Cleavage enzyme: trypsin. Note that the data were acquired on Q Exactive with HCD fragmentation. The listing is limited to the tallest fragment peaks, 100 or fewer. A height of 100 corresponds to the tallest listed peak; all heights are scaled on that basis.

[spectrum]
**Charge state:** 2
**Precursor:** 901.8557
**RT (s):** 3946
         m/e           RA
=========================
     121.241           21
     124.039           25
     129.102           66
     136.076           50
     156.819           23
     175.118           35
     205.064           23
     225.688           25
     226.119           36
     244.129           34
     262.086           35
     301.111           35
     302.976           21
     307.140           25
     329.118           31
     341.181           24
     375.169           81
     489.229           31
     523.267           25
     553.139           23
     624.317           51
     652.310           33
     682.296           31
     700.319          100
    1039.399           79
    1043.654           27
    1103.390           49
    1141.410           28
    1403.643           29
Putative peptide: KDMPPMPGGGM(ox)GGMGGM(ox)Y
Match confidence: 0.30
Next best: KDMPPMPGGGMGGM(ox)GGM(ox)Y (prob. 0.25)
Measured neutral mass: 1801.697 Da
Marked peaks for the leading candidate:
* 329.118 = y2
* 1103.390 = y12
* 244.129 = b2
* 375.169 = b3
* 700.319 = b6
* 1039.399 = y12-64
* 226.119 = b2-18
* 682.296 = b6-18
* 262.086 = int GGM(ox)
* 136.076 = imm Y